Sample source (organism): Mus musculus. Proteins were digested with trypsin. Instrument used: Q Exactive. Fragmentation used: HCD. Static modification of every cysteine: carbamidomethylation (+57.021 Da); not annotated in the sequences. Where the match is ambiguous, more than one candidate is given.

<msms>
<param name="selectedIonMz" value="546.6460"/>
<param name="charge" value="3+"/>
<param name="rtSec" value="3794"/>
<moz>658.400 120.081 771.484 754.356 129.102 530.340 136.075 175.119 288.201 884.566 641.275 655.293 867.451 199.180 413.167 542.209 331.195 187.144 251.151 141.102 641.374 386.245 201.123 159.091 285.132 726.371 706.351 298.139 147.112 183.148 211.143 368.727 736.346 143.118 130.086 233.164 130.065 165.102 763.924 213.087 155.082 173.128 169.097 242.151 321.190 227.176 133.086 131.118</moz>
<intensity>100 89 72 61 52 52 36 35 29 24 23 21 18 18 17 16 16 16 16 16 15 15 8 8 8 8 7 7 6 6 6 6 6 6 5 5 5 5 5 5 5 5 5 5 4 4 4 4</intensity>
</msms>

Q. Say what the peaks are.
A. 175.119 y1+, 288.201 y2+, 530.340 y3+, 658.400 y4+, 771.484 y5+, 386.245 y5++, 884.566 y6+, 211.143 b2+, 655.293 b6+, 754.356 b7+, 867.451 b8+, 641.374 y4-NH3+, 321.190 y4-NH3++, 736.346 b7-H2O+, 183.148 a2+, 726.371 a7+, 141.102 int PA-CO, 169.097 int PA, 199.180 int LL-CO, 227.176 int LL, 242.151 int LQ, 298.139 int PAE, 413.167 int PAED, 542.209 int PAEDE, 641.275 int PAEDEV

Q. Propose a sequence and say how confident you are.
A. LPAEDEVLLQK(+114.04)LR - very strong, 99%

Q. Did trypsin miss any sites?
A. Zero.